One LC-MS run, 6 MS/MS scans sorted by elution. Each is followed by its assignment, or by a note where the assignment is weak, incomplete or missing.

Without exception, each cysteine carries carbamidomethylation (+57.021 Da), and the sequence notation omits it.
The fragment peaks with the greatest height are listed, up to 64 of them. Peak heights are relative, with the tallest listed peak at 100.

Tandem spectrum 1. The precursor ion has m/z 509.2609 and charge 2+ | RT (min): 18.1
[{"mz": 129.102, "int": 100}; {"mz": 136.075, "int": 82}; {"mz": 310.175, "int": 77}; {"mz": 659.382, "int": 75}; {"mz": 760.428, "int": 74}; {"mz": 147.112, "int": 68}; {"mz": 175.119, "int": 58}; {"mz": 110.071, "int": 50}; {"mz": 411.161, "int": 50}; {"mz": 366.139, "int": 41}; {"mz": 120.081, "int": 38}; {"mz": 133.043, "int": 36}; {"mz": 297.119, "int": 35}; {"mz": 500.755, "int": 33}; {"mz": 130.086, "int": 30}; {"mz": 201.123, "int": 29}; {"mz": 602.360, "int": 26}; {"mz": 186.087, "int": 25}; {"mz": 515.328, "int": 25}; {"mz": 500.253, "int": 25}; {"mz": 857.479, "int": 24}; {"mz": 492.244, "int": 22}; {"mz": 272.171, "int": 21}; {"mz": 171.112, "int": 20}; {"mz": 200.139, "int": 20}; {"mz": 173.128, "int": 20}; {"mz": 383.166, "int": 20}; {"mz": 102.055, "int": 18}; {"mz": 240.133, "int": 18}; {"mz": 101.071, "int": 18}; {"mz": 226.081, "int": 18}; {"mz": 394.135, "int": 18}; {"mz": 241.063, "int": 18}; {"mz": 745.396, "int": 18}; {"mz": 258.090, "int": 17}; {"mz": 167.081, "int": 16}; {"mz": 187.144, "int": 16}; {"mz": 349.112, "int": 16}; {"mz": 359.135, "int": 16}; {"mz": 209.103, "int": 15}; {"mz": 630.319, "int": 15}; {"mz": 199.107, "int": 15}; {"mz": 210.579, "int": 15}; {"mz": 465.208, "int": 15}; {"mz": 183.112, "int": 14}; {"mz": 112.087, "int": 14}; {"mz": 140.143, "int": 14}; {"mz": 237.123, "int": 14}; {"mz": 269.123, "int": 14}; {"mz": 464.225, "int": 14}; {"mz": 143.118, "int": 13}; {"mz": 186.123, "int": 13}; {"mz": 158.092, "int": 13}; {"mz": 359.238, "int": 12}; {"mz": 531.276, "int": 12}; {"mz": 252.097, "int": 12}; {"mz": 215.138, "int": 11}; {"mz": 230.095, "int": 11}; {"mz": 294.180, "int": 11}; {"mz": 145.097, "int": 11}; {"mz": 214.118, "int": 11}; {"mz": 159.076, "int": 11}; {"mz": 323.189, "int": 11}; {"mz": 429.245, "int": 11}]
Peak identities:
ion	m/z
y1 +R	175.119
y3 +LA	359.238
y5 +GV	515.328
y6 +S	602.360
y7 +G	659.382
y8 +T	760.428
y9 +P	857.479
y9^2+	429.245
b2 +CP	258.090
b3 +T	359.135
y1-NH3	158.092
a1	133.043
a2	230.095
p-H2O^2+	500.253
immonium R-NH3	112.087
Top candidate: CPTGSGVLAR (favoured)

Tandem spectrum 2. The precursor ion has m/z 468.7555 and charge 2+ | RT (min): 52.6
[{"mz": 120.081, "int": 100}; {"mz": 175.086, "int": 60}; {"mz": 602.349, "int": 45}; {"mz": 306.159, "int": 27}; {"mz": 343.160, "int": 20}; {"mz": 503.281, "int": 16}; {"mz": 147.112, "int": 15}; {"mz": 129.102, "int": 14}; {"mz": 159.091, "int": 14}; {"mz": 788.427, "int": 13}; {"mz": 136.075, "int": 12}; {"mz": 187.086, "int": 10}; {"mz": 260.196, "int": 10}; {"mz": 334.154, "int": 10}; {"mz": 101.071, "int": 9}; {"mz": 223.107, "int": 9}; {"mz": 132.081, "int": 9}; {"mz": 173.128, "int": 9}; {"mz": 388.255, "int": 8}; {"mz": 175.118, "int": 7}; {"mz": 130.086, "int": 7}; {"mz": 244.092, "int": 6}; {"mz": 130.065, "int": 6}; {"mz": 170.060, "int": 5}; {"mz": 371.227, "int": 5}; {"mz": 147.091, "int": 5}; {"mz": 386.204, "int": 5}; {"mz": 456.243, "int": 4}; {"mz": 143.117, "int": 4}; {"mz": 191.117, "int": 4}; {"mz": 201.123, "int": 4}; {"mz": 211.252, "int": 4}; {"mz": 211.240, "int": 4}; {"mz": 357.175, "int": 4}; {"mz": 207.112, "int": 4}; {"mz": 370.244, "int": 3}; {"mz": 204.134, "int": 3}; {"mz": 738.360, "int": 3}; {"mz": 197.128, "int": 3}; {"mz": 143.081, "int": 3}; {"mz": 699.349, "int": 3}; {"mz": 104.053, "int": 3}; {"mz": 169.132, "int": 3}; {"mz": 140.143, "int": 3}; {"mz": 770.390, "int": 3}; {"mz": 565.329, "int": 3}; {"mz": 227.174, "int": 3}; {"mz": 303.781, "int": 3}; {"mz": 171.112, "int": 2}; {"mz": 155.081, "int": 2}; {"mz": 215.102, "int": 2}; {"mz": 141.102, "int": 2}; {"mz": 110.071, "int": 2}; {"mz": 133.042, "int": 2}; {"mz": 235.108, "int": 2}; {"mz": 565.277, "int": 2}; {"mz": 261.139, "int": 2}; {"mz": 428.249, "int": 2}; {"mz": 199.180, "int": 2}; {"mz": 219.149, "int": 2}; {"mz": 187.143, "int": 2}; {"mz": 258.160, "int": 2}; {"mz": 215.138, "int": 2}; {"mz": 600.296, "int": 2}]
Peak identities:
ion	m/z
y1 +K	147.112
y2 +L	260.196
y3 +Q	388.255
y4 +D	503.281
y5 +V	602.349
y6 +W	788.427
b2 +FW	334.154
y1-H2O	129.102
y1-NH3	130.086
y3-H2O	370.244
y3-NH3	371.227
y6-NH3^2+	386.204
a2	306.159
int(VD)	215.102
int(DQ)	244.092
int(VDQ)	343.160
int(DQL)	357.175
int(VDQL)	456.243
immonium Q	101.071
immonium F	120.081
immonium W	159.091
Top candidate: FWVDQLK selected as M+1 (secure)
Bonds covered: 6 of 6
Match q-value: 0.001

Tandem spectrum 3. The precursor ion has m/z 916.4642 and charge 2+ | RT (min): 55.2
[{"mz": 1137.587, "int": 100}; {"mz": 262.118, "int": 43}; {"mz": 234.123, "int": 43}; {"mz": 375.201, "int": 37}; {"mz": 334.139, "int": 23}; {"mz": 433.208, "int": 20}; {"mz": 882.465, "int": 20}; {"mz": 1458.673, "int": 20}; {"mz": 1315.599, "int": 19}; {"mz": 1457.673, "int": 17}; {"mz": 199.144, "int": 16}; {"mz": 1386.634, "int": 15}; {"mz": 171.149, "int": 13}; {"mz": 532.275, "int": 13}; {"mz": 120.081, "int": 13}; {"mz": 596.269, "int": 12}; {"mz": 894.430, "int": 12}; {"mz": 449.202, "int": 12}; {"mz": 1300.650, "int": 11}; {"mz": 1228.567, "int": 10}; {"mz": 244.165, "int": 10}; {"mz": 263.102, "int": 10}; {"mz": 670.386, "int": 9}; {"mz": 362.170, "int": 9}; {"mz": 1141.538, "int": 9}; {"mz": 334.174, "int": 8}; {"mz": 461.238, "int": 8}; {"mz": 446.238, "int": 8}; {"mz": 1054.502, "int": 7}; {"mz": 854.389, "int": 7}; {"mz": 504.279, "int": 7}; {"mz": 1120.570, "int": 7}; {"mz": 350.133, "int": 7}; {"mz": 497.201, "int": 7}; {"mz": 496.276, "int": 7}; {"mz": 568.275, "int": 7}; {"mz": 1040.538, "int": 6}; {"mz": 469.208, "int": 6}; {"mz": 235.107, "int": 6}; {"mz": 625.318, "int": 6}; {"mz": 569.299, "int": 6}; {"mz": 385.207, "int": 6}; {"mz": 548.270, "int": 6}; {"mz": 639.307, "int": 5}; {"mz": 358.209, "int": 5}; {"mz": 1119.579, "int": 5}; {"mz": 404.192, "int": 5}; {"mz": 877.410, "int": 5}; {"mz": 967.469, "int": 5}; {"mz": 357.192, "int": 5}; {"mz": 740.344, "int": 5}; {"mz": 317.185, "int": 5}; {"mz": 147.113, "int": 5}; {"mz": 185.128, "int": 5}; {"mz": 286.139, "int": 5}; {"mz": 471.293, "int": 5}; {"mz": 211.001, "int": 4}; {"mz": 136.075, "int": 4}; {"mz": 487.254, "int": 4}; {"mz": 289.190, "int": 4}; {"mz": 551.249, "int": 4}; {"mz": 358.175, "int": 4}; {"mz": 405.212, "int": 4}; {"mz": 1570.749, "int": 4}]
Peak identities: no ion series assigned
Top candidate: no confident match

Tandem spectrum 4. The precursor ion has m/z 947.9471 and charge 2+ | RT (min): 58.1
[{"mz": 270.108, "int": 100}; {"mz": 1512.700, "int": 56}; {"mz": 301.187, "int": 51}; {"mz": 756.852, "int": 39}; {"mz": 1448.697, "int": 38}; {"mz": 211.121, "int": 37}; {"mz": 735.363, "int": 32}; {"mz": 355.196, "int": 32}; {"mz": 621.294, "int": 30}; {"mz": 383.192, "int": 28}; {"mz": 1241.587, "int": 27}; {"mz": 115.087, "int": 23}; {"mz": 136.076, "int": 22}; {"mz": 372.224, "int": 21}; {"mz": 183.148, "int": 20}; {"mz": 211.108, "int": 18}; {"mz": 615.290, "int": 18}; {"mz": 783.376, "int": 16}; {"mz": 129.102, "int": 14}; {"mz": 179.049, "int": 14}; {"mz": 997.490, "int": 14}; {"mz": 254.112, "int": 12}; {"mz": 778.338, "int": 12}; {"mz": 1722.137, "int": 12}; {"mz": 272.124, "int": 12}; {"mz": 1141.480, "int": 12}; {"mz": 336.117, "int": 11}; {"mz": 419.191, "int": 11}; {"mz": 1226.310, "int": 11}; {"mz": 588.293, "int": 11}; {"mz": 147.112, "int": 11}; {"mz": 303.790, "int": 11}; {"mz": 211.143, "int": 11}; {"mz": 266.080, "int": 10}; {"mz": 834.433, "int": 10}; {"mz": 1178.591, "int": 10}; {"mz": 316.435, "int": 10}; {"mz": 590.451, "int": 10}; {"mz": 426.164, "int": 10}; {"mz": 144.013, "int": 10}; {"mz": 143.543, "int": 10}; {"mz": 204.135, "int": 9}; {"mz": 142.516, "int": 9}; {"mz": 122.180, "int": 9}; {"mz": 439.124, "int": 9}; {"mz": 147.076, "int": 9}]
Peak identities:
ion	m/z
y1 +K	147.112
y2 +G	204.135
y3 +P	301.187
y4 +A	372.224
y6 +TD	588.293
y7 +F	735.363
y8 +V	834.433
y9 +Y	997.490
y11 +PM[Oxidation]	1241.587
y11^2+	621.294
y14 +PSS	1512.700
y14^2+	756.852
b3 +GN[Deamidated]P	270.108
b4 +L	383.192
y1-H2O	129.102
y4-NH3	355.196
y14-CH4SO	1448.697
int(PL-CO)	183.148
int(PL)	211.143
int(PSS-H2O)	254.112
int(PSS)	272.124
immonium Y	136.076
Top candidate: GN[Deamidated]PLPSSPM[Oxidation]YVFTDAPGK (probable)
Precursor mass error: -1.2 ppm
Bonds covered: 11 of 17

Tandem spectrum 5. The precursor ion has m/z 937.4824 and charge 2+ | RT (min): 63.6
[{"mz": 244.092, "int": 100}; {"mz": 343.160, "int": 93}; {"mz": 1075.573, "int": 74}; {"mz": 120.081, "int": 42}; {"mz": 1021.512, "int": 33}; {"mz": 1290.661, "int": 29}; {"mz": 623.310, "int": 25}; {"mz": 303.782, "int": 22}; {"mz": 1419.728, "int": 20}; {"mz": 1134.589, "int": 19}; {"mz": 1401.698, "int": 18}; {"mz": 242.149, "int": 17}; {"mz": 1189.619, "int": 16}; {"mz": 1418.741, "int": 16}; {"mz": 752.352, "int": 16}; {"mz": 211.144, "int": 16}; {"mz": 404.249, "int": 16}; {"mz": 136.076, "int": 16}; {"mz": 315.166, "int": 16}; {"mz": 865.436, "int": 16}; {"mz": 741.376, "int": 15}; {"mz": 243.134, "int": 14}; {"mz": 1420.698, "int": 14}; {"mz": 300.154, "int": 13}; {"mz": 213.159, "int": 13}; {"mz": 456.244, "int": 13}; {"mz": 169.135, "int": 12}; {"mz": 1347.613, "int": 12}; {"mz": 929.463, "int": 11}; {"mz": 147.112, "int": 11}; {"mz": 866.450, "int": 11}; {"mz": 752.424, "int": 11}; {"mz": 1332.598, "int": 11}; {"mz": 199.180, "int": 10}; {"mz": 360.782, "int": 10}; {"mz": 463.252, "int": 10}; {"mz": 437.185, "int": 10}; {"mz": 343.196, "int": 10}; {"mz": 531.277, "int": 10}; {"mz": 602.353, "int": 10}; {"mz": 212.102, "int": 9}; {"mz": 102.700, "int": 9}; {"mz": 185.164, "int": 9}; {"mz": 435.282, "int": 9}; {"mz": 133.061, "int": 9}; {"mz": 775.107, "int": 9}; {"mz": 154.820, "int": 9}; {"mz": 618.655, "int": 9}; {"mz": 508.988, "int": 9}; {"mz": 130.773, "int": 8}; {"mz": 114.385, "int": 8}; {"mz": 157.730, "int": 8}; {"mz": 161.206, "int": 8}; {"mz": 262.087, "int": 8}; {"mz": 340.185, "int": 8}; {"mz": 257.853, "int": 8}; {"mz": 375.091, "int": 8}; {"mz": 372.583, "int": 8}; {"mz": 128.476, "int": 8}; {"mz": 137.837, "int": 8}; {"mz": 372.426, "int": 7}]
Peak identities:
ion	m/z
y1 +K	147.112
y6	623.310
y7 +E	752.352
y8 +L	865.436
y10 +PI	1075.573
y11 +N	1189.619
y12 +T	1290.661
b2 +DQ	244.092
b3 +V	343.160
b4 +I	456.244
y13-NH3	1401.698
a3	315.166
int(VI-CO)	185.164
int(PI)	211.144
int(NP)	212.102
int(VI)	213.159
int(IQ)	242.149
int(LE)	243.134
int(IQT)	343.196
immonium Y	136.076
Top candidate: DQVIQTNPILEAYGNAK (secure)
Precursor mass error: -4.2 ppm
Bonds covered: 10 of 16
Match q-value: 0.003

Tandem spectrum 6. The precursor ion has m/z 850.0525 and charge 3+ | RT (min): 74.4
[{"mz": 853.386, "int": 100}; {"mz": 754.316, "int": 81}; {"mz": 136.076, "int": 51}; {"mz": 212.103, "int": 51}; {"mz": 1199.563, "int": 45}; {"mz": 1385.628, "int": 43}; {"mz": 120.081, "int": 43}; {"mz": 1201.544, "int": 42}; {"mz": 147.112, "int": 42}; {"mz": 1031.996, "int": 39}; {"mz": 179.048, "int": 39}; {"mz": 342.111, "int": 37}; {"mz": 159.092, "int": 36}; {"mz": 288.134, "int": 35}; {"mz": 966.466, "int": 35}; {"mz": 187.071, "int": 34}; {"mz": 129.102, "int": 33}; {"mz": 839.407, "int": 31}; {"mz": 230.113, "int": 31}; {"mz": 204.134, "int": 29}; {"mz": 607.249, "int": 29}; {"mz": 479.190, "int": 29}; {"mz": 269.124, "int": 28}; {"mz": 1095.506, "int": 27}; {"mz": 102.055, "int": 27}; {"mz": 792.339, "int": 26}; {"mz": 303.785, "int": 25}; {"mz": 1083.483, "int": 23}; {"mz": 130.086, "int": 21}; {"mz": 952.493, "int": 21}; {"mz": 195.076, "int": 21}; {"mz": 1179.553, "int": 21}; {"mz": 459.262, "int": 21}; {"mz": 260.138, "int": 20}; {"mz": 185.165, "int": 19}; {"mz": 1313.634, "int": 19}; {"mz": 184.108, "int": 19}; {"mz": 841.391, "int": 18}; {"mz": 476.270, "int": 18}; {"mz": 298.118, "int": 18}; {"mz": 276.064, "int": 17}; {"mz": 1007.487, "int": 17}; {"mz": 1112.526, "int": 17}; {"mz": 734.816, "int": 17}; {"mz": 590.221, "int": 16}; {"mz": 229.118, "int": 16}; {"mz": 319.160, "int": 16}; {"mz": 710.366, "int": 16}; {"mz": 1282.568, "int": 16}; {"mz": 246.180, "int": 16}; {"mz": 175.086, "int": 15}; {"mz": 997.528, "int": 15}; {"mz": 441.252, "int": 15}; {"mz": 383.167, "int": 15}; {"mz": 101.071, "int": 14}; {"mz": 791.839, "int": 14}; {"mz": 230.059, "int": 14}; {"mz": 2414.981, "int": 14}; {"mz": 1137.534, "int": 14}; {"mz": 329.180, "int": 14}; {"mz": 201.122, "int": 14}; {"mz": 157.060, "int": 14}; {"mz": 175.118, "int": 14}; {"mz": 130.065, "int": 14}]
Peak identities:
ion	m/z
y1 +K	147.112
y2 +G	204.134
y3 +D	319.160
y4 +C	479.190
y5 +Q	607.249
y6 +F	754.316
y19^2+	1083.483
b2 +NP	212.103
b3 +G	269.124
b4 +N	383.167
y1-H2O	129.102
y1-NH3	130.086
y5-NH3	590.221
b2-NH3	195.076
b16-H2O^2+	853.386
a2	184.108
immonium Q	101.071
immonium E	102.055
immonium F	120.081
immonium Y	136.076
Top candidate: NPGNPLAHYD[Methyl]STAEEIAFQCDGK (outside chance); NPGNPLAHYDSTAEE[Methyl]IAFQCDGK (outside chance); NPGNPLAHYDSTAE[Methyl]EIAFQCDGK (outside chance)
The peaks do not settle the modification site.

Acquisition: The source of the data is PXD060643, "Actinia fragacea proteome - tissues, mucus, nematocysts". This sample is of Actinia fragacea origin. The sample: material: nematocysts; extract: SDT buffer protein extract, trypsin digest. The peptides come from proteins digested with trypsin. The peptides were measured on Q Exactive HF.